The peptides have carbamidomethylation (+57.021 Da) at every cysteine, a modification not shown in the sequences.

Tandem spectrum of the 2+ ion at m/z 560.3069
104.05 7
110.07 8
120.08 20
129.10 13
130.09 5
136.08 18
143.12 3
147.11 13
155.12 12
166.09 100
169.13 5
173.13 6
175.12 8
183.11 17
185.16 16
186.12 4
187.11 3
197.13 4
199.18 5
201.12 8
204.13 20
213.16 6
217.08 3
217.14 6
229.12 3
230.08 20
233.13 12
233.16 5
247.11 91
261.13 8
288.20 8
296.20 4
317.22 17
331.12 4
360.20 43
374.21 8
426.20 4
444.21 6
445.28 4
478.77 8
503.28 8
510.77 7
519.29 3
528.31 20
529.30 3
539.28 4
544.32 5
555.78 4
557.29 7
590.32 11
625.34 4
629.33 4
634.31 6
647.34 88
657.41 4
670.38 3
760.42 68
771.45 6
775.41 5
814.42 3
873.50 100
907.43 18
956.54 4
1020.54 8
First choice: VM[Oxidation]LLGSGELGK
Certainty: very high, 99%
Alternative assignments: none close
Formula: C48H86N12O16S | Theoretical neutral mass: 1118.6005 Da | Explained intensity: 63% | Observed mass: 1118.599 Da
Fragment annotation: immonium M (104.05); y1-H2O (129.10); y1-NH3 (130.09); y1 (147.11); b2-CH4SO (183.11); y2-H2O (186.12); y2-NH3 (187.11); y2 (204.13); M[Oxidation]L-CO internal (233.13); b2 (247.11); M[Oxidation]L internal (261.13); b3-CH4SO (296.20); y3 (317.22); GSGE internal (331.12); b3 (360.20); M[Oxidation]LL internal (374.21); y10-CH4SO²⁺ (478.77); y5 (503.28); y10²⁺ (510.77); precursor-CH4SO²⁺ (528.31); y6 (590.32); y7-H2O (629.33); y7 (647.34); y8 (760.42); y9 (873.50); y10-CH4SO (956.54); y10 (1020.54)

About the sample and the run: The digest was prepared with trypsin. The fragmentation method was HCD, and the measurements were made on Orbitrap Exploris 480.